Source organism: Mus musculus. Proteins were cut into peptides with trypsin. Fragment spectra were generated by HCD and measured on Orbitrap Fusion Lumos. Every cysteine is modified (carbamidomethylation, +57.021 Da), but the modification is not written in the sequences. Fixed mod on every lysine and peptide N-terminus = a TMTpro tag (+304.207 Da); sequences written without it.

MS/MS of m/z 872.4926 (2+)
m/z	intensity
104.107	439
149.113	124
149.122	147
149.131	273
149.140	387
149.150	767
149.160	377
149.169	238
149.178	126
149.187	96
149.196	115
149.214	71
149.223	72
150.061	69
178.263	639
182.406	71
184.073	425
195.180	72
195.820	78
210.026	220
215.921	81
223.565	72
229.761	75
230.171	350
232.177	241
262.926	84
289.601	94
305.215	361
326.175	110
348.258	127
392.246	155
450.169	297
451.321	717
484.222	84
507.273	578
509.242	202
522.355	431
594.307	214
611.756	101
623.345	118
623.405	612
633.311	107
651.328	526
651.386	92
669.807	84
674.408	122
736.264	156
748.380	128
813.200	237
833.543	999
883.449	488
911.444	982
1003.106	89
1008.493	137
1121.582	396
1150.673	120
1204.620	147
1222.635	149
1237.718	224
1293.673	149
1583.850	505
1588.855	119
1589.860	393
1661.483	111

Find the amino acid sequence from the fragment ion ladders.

From precursor m/z 872.4926 and charge 2+, the neutral mass comes to 1742.971 Da.

y ions: C-terminus first, starting mass water plus a proton (19.018):
y1 451.321: +432.303 = K(+304.21)
y2 522.355: +71.034 = A
y3 623.405: +101.050 = T
y5 833.543: +210.138 = a gap that fits L/I + P (order open)
y 1150.673: +317.130 = a gap that fits M + W (order open)
y 1237.718: +87.045 = S
Interval from the last y ion to the full peptide (MH+): 506.26 = a gap that fits D + S, after taking off the terminal +304.21 (order open)

The b ions, taken from the N-terminus, build up from a proton (1.007):
b1 392.246: +391.239 = S with the terminal +304.21
b2 507.273: +115.027 = D
b3 594.307: +87.034 = S
b4 651.328: +57.021 = G
b5 748.380: +97.052 = P
b6 911.444: +163.064 = Y
b7 1008.493: +97.049 = P
b8 1121.582: +113.089 = L/I
b9 1222.635: +101.053 = T
b10 1293.673: +71.038 = A
From the last b ion to the whole peptide (MH+, less water): 432.29 = K(+304.21)

Matched to SDSGPYPLTAK, 1742.970 Da calc. Note that the steps do not separate L from I.

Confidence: 0.99
Fragment matches: 833.543 = y_5, 911.444 = b_6, 451.321 = y_1, 623.405 = y_3, 507.273 = b_2, 651.328 = b_4, 883.449 = a_6, 522.355 = y_2, 1121.582 = b_8, 305.215 = whole tag, 1237.718 = y_9, 594.307 = b_3, 392.246 = b_1, 1222.635 = b_9, 1293.673 = b_10, 1204.620 = b_9-H2O, 1008.493 = b_7, 748.380 = b_5, 1150.673 = y_8, 633.311 = b_4-H2O